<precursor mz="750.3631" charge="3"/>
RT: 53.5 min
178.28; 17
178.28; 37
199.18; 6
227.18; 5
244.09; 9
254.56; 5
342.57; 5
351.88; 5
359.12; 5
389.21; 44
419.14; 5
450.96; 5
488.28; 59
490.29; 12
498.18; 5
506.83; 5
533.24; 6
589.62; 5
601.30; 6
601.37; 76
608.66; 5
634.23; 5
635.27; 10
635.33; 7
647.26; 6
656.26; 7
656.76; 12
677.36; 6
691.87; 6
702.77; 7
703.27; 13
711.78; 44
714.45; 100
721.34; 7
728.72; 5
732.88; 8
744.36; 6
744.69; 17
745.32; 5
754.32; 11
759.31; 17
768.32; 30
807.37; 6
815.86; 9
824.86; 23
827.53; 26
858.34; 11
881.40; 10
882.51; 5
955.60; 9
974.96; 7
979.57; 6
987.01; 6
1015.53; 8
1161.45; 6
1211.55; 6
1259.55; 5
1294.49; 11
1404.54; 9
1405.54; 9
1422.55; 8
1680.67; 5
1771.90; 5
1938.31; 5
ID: EM(ox)GYHIETSDDQLLIVGGQK - 0.90
Elemental formula: C96H153N25O35S
Precursor error: -0.3 ppm
Protein: UDP-N-acetylglucosamine 1-carboxyvinyltransferase 2 (murAB, P19670)
Location: 268-287
Taxon: Bacillus subtilis
Residues whose order the peaks leave open: E1-M2, G3-H5, I6-D11, G17-K20
Marked peaks: y7+ (714.45), y6+ (601.37), y5+ (488.28), y4+ (389.21), b12++ (711.78), b13++ (768.32), y8+ (827.53), b14++ (824.86), b13-H2O++ (759.31), prec-NH3+++ (744.69), b12-NH3++ (703.27), b7-H2O+ (858.34), b11+ (1294.49), b15++ (881.40), b12-H2O+ 13C (1405.54), b14-H2O++ (815.86), internal DQ (244.09), y9+ (955.60), b12-H2O+ (1404.54), b12+ (1422.55), b12-H2O++ (702.77), y18++ (987.01), internal LL-CO (199.18), prec-H2O+++ (744.36), b10-H2O+ (1161.45), b5+ (634.23), internal TSDD (419.14), internal LL (227.18), internal DDQ (359.12)

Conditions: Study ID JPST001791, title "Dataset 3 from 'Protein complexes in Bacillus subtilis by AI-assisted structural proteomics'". Sample organism: Bacillus subtilis subsp. subtilis str. 168. Conditions of this sample: strain: 168; material: cells, soluble proteome; treatment: in-cell crosslinking with DSSO; extract: crosslinked peptides enriched by cation exchange and size exclusion chromatography. Digestion of the proteins employed trypsin. Measurements were performed with Orbitrap Fusion Lumos as the instrument.